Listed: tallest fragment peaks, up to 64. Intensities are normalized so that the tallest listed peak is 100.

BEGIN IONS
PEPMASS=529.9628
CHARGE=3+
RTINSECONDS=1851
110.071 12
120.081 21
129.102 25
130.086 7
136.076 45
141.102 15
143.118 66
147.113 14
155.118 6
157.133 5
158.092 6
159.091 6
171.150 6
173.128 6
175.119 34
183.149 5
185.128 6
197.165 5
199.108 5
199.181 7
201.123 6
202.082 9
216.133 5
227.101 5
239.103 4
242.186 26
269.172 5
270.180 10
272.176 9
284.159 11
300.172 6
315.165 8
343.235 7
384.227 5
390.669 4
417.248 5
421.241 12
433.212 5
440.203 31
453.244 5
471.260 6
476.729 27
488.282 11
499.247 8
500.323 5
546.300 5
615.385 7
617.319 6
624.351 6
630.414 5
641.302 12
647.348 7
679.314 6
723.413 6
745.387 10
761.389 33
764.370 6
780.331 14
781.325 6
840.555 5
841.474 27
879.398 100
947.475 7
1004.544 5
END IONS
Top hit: (+57.02)-LVNSLYPEGSKPVK
P(correct): 70%
Other possibilities: none found
Matched peaks:
  143.118 a1
  136.076 Y immonium
  841.474 y8
  242.186 a2
  129.102 y1-H2O
  147.113 y1
  421.241 y8(2+)
  270.180 b2
  315.165 int(NSL)
  343.235 y3
  130.086 y1-NH3
  615.385 y6
  471.260 b4
  453.244 b4-H2O
  1004.544 y9
  384.227 b3

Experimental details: Sample details: material: lung. The digest was prepared with trypsin. The method of fragmentation was HCD.